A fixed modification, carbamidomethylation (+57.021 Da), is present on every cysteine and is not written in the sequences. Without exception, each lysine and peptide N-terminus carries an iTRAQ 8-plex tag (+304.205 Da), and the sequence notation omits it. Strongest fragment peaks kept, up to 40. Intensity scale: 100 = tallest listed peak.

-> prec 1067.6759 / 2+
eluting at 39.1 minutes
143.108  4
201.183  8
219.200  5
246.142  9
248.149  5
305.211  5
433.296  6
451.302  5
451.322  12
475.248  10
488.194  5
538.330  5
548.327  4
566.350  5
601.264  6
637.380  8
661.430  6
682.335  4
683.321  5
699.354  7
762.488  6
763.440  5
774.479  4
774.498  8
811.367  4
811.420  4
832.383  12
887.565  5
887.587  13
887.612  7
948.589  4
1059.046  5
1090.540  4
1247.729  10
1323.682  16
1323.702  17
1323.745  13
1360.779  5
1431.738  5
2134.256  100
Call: GVSLLLPSDVVIADK
P(correct): 99%
Lower-ranked matches: -
PTMs: only the fixed ones
Elemental formula: C83[13C]14H168N22[15N]2O28
Precursor error: +23.5 ppm
Share of listed intensity explained: 22%
Order taken from the database: G1-S3, P7-D9, V10-I12
Assignments:
ion	m/z
y1	451.322
y2	566.350
y3	637.380
y6	948.589
y9	1247.729
y10	1360.779
b3	548.327
b4	661.430
b5	774.498
b6	887.587
intact tag	305.211

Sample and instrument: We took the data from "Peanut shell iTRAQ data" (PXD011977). Taxonomy: Arachis hypogaea. Digest: trypsin. The peptides were measured on TripleTOF 5600.